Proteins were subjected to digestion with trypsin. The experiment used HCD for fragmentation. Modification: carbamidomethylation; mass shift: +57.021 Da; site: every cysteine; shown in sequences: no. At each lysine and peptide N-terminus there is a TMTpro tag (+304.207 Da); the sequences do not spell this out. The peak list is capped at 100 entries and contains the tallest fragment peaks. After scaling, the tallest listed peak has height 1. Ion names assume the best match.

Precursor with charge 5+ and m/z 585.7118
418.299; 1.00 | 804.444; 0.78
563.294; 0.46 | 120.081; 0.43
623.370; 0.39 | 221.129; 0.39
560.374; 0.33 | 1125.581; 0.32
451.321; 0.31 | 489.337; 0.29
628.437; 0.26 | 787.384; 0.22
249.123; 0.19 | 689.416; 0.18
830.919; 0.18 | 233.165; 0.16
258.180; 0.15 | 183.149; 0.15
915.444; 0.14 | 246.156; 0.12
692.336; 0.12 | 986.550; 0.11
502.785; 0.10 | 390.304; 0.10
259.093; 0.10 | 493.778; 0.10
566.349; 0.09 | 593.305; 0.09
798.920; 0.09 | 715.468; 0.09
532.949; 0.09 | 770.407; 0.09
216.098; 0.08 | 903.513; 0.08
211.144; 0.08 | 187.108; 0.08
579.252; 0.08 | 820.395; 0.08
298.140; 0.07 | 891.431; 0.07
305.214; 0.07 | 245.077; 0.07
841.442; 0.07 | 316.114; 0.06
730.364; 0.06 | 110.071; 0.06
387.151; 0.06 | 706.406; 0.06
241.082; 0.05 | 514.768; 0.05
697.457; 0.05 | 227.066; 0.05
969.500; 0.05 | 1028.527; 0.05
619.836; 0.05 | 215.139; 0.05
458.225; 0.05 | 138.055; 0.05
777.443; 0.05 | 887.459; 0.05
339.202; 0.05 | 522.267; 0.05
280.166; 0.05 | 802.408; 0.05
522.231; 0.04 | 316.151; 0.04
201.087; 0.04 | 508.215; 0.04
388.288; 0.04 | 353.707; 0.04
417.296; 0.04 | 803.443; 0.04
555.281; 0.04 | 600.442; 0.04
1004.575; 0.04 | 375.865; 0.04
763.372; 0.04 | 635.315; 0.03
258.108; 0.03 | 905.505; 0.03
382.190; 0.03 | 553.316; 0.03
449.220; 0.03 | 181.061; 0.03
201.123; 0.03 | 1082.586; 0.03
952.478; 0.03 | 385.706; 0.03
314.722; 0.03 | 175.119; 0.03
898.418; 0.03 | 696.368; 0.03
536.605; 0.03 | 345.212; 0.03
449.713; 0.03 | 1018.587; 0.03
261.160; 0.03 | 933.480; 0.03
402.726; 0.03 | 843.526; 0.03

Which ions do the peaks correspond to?
* 418.299 = b1
* 804.444 = b5
* 120.081 = imm. F
* 623.370 = y3
* 221.129 = internal-TF-CO
* 560.374 = b3
* 451.321 = y1
* 489.337 = b2
* 249.123 = internal-TF
* 689.416 = b4
* 830.919 = y13^2
* 233.165 = internal-FI-CO
* 986.550 = b7-H2O
* 390.304 = a1
* 566.349 = y2
* 798.920 = y13-CH4SO^2
* 770.407 = y4
* 903.513 = b6
* 298.140 = internal-DVT-H2O
* 305.214 = intact tag
* 245.077 = internal-ED
* 841.442 = y5
* 316.114 = internal-AED
* 110.071 = imm. H
* 387.151 = internal-AAED
* 706.406 = y4-CH4SO
* 227.066 = internal-ED-H2O
* 969.500 = y6
* 777.443 = y5-CH4SO
* 887.459 = y14^2
* 802.408 = y12^2
* 522.231 = internal-PDTHA
* 316.151 = internal-DVT
* 201.087 = internal-AE
* 353.707 = y4-CH4SO^2
* 635.315 = internal-PDTHAI
* 905.505 = y6-CH4SO
* 201.123 = internal-VT
* 1082.586 = y7
* 952.478 = y6-NH3
* 385.706 = y4^2
* 696.368 = y10^2
* 1018.587 = y7-CH4SO
* 261.160 = internal-FI

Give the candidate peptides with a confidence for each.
{"LAAEDVTFIGPDTHAIQAM[Oxidation]GDK": "99%"}

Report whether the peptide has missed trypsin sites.
No.

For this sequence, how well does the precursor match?
The expected m/z is 585.7122, making the error -0.7 ppm.